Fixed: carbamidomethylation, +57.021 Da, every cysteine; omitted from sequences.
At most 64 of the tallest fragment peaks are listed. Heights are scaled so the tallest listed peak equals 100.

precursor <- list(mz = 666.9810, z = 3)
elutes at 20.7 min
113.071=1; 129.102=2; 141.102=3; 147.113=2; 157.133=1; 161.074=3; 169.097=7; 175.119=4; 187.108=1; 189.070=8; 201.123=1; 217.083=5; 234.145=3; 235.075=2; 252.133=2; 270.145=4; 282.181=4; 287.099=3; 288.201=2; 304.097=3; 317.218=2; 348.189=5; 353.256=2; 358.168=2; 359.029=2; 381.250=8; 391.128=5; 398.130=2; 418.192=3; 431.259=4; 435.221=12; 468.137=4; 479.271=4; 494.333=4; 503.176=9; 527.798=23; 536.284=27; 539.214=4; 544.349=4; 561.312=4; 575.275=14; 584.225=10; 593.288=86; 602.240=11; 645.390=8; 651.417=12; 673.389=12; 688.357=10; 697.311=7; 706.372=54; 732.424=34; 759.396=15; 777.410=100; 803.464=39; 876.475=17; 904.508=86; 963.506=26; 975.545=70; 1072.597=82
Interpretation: SEGNDVLSSM(+15.99)SVALGTSNSK [99%]
Modifications: oxidation on M10 | Molecular formula: C79H135N23O35S | Calculated monoisotopic mass: 1997.9212 Da | Error: +0.0 ppm | Share of listed intensity explained: 46% | Source protein: phosphoglycerate dehydrogenase (A6XGS4) | Order not fixed by the main ion series: S1-E2, G3-D5, L7-M10, G15-T16
Assigned peaks: {"777.410": "y8", "593.288": "y6", "706.372": "y7", "963.506": "y10", "876.475": "y9", "759.396": "y8-H2O", "575.275": "y6-H2O", "435.221": "y4", "602.240": "b6", "584.225": "b6-H2O", "688.357": "y7-H2O", "503.176": "b5", "697.311": "b7-H2O", "169.097": "internal SV-H2O", "217.083": "b2", "348.189": "y3", "418.192": "y4-NH3", "287.099": "internal GND", "234.145": "y2", "129.102": "y1-H2O", "147.113": "y1", "235.075": "internal SM(+15.99)", "201.123": "internal LS", "187.108": "internal SV"}
Likely co-fragmented peptide: GMAPATASTLNGLK (2+), giving b2 189.070, y3 317.218, y4 431.259, y5 544.349, y6 645.390, y7 732.424, y8 803.464, y9 904.508, y10 975.545, y11 1072.597

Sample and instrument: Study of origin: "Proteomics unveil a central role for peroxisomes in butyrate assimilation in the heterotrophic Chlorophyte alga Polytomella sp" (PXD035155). The sample analysed here came from Polytomella sp. SAG 198.80. Sample conditions: strain: SAG 198.80; material: cells; medium: HBP medium with butyrate (1 gC/L); time: exponential growth phase. The proteins had been digested by trypsin. Which instrument? Q Exactive HF.